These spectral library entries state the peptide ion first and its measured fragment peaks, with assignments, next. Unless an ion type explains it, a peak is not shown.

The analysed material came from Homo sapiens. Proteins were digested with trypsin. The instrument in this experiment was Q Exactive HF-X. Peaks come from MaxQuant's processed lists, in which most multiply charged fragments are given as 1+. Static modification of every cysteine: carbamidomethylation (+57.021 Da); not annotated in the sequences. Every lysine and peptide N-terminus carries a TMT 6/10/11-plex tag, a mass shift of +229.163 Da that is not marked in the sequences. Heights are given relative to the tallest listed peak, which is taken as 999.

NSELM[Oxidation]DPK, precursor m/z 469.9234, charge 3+
102.055	130	imm E
104.053	69	imm M
199.072	149	internal SE-H2O
217.082	31	internal SE
230.171	909	cleaved tag
237.169	202	y2++
263.071	54	internal M[Oxidation]D
344.214	115	b1
376.277	652	y1
403.251	66	a2
431.247	211	b2
473.330	999	y2
532.295	213	a3
542.280	55	b3-H2O
560.290	835	b3
588.357	57	y3
645.379	95	a4
655.363	46	b4-H2O
673.374	302	b4
871.441	38	b6-CH4SO
Chance of being right: 99%